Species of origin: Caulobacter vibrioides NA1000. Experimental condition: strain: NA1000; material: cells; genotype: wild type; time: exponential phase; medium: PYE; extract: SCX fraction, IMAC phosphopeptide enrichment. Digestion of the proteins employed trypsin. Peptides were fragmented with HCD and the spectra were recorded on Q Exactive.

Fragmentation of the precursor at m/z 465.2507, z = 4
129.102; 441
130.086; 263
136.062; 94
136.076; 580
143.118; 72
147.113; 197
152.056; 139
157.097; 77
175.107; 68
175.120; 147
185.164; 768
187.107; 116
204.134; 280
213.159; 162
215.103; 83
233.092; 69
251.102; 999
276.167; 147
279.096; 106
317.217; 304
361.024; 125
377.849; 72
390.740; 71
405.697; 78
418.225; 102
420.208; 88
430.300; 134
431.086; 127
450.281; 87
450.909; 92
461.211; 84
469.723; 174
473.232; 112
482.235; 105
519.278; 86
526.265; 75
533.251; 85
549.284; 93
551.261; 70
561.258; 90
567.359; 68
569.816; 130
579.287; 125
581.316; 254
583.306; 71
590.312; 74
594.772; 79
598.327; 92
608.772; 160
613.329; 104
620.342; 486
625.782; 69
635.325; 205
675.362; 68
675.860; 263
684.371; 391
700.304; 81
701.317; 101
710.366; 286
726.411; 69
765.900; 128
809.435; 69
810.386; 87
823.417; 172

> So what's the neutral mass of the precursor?
Result 1856.974 Da; calc: (m/z − 1.00728) × 4.

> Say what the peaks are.
251.102 = internal DY-CO; 185.164 = a2+; 136.076 = immonium Y; 620.342 = y11++; 129.102 = y1-H2O+; 684.371 = y12++; 317.217 = y3+; 204.134 = y2+; 130.086 = y1-NH3+; 675.860 = y12-NH3++; 147.113 = y1+; 823.417 = y14++; 213.159 = b2+; 430.300 = y4+; 569.816 = y10++; 765.900 = y13++; 187.107 = y2-NH3+; 279.096 = internal DY; 549.284 = y14+++; 215.103 = internal VD; 675.362 = y12-H2O++; 567.359 = y5+

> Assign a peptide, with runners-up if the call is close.
LVDYQTTRDQAHILGK
Posterior probability: 99%

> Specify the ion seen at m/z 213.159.
m/z 213.159 is due to b2+, that is, the first 2 residues (LV), charge 1+.